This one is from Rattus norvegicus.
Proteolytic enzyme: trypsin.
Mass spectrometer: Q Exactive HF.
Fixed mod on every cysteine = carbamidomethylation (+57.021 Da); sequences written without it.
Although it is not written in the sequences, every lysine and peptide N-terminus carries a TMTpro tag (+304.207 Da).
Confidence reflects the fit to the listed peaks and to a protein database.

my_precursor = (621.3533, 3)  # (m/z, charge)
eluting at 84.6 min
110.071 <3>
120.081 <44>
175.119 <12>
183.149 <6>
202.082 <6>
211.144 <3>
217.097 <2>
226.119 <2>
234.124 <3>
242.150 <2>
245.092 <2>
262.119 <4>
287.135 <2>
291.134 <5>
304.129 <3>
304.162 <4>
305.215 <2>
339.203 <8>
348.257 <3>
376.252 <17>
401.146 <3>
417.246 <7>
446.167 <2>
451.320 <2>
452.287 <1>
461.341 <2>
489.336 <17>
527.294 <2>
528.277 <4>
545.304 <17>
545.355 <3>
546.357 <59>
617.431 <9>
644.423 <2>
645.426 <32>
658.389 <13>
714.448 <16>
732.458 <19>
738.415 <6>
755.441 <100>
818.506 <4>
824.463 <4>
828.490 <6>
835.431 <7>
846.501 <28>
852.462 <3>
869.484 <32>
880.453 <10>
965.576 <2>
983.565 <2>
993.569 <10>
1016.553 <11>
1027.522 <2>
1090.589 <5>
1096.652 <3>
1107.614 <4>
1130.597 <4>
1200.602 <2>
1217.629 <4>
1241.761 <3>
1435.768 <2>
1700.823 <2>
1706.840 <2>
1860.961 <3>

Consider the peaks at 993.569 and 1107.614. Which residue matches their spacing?
Difference 114.045, in line with asparagine (N) (residue mass 114.043).

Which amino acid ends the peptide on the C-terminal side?
That is arginine (R).

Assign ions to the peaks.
{"175.119": "y1 +R", "304.162": "y2 +E", "417.246": "y3 +I", "545.304": "y4 +Q", "658.389": "y5 +L", "755.441": "y6 +P", "869.484": "y7 +N", "1016.553": "y8 +F", "1130.597": "y9 +N", "1217.629": "y10 +S", "376.252": "b1 +A", "489.336": "b2 +I", "546.357": "b3 +G", "645.426": "b4 +V", "732.458": "b5 +S", "846.501": "b6 +N", "993.569": "b7 +F", "1107.614": "b8 +N", "287.135": "y2-NH3", "527.294": "y4-H2O", "528.277": "y4-NH3", "738.415": "y6-NH3", "852.462": "y7-NH3", "1200.602": "y10-NH3", "714.448": "b5-H2O", "828.490": "b6-H2O", "1090.589": "b8-NH3", "348.257": "a1", "461.341": "a2", "617.431": "a4", "818.506": "a6", "965.576": "a7", "183.149": "PL-CO internal", "202.082": "SN internal", "211.144": "PL internal", "234.124": "NF-CO internal", "242.150": "LQ internal", "262.119": "NF internal", "339.203": "PLQ internal", "452.287": "PLQI internal", "120.081": "immonium F", "305.215": "cleaved tag"}

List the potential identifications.
AIGVSNFNPLQIER (99%)

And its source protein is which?
Aldo-keto reductase family 1 member B1 (Akr1b1, P07943), residues 156 to 169 (other genes whose proteins hold it: 2).

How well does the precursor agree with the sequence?
Theoretical m/z = 621.3534, thus error = -0.1 ppm.

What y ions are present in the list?
y1, y2, y3, y4, y5, y6, y7, y8, y9 and y10.